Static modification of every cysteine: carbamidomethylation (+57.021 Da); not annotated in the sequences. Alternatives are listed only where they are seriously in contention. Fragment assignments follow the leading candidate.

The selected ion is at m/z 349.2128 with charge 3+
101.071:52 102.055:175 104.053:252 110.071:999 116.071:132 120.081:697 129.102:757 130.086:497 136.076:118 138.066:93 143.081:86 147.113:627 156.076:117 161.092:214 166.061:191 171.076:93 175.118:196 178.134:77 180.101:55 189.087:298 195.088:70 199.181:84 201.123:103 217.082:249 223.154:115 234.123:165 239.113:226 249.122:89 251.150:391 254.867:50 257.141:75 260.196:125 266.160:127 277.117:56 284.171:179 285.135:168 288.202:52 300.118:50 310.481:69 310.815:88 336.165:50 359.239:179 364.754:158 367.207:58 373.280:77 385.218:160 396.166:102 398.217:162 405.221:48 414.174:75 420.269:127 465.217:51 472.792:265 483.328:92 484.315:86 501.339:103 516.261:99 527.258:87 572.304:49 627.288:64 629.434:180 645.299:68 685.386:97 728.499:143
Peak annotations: 147.113: y1, 260.196: y2, 373.280: y3, 501.339: y4, 629.434: y5, 728.499: y6, 364.754: y6++, 472.792: y8++, 189.087: b2, 129.102: y1-H2O, 130.086: y1-NH3, 483.328: y4-H2O, 484.315: y4-NH3, 420.269: y7-H2O++, 171.076: b2-H2O, 300.118: b3-H2O, 161.092: a2, 101.071: imm. Q, 102.055: imm. E
Peptide: TSEVKQLIK
Reliability: 99%
Molecular formula: C46H84N12O15 | Theoretical neutral mass: 1044.6179 Da | Bond coverage: 8 of 8 | Source protein: Fibrinogen gamma chain (FGG, P02679) | Protein positions: 80-88 | Organism: Homo sapiens | Residues whose order the peaks leave open: none

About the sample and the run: The sample was sourced from Homo sapiens. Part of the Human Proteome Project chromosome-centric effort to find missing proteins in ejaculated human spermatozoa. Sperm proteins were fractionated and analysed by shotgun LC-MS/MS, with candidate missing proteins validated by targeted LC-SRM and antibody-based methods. The proteins had been digested by trypsin. Peptide fragmentation: HCD.